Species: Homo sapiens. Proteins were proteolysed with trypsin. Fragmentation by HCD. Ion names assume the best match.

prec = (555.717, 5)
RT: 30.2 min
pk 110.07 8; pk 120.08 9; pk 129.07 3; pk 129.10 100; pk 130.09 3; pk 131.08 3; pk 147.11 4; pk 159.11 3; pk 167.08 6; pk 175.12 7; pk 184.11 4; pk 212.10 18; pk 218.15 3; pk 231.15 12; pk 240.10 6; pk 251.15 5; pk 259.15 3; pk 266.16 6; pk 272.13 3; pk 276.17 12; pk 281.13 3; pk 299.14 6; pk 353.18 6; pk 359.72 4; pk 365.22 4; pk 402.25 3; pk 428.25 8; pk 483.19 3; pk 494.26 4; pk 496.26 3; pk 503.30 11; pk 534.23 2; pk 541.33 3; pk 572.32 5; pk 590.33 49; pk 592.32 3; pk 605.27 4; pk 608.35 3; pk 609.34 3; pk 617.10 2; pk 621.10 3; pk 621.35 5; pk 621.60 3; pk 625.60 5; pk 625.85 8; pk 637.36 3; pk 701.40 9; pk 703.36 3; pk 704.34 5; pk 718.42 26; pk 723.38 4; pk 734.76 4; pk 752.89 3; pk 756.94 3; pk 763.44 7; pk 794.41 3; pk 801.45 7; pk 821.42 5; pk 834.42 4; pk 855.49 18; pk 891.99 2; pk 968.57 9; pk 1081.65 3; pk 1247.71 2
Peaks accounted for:
| m/z | ion |
|---|---|
| 175.12 | y1 +R |
| 402.25 | y3 +IN |
| 503.30 | y4 +T |
| 590.33 | y5 +S |
| 718.42 | y6 +K |
| 359.72 | y6^2 |
| 855.49 | y7 +H |
| 428.25 | y7^2 |
| 968.57 | y8 +L |
| 1081.65 | y9 +L |
| 541.33 | y9^2 |
| 701.40 | y18^3 |
| 763.44 | y20^3 +SV |
| 801.45 | y21^3 +N |
| 276.17 | b2 +FK |
| 272.13 | y2-NH3 |
| 572.32 | y5-H2O |
| 259.15 | b2-NH3 |
| 184.11 | PN-CO internal |
| 212.10 | PN internal |
| 251.15 | LH internal |
| 266.16 | HK internal |
| 281.13 | PNS-H2O internal |
| 299.14 | PNS internal |
| 110.07 | immonium H |
| 120.08 | immonium F |
Interpretation: FKPNSVTYRTKSGNILLHKSTINR, probability 98%
Modifications: none | Intensity explained: 50% | Bonds covered: 12 of 23 | Protein match: ATP-dependent RNA helicase DHX30 (DHX30, Q7L2E3)